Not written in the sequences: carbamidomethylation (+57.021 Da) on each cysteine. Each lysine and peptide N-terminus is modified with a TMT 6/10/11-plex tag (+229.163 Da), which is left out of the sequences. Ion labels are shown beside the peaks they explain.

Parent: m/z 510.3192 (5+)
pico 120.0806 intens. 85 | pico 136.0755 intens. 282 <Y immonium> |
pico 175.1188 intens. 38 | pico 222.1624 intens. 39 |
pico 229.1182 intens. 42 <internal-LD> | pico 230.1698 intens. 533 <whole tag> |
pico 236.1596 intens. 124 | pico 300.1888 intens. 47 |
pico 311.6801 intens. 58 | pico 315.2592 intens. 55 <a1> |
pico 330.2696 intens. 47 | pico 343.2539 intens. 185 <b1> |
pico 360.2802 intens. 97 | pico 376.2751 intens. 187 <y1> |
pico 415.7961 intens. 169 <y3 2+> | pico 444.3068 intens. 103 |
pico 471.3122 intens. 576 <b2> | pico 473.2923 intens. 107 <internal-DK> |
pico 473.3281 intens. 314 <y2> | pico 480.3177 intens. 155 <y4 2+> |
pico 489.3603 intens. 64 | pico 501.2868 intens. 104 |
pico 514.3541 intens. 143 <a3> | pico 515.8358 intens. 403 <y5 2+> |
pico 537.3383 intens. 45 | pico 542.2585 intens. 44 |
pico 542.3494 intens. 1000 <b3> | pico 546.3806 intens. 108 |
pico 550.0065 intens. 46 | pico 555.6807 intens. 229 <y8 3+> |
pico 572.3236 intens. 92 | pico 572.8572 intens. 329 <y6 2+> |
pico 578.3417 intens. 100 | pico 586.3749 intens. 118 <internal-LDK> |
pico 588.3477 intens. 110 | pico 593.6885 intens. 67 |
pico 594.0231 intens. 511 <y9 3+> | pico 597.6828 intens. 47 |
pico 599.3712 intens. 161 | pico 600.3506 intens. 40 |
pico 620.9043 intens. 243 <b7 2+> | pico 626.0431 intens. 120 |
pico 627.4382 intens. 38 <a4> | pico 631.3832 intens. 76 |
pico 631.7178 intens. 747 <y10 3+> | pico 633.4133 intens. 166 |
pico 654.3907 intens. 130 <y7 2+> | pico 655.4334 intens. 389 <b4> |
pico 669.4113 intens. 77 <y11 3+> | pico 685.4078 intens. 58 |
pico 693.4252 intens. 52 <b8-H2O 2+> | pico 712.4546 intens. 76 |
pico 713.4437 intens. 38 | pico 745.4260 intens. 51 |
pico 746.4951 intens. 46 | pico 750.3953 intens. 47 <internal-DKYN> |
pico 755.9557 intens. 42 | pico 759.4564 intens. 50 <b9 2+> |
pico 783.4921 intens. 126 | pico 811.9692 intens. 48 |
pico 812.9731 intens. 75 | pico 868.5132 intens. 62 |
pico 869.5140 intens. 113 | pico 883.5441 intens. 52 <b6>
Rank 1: IQALLDKYNAEKPK
Probability correct: 99%
Modified residues: only the fixed ones
Calculated mass: 2546.5607 Da
Precursor error: -0.4 ppm
Share of listed intensity explained: 72%
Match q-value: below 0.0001
Source protein: Catalase (Cat, P24270)
Organism: Mus musculus
Observed mass: 2546.560 Da
Order taken from the database: none

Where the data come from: This one is from Mus musculus. Sample conditions: strain: C57BL/6N; sex: male and female mixed in TMT set. Digestion: trypsin. Spectra from Orbitrap Exploris 240, fragmentation method HCD.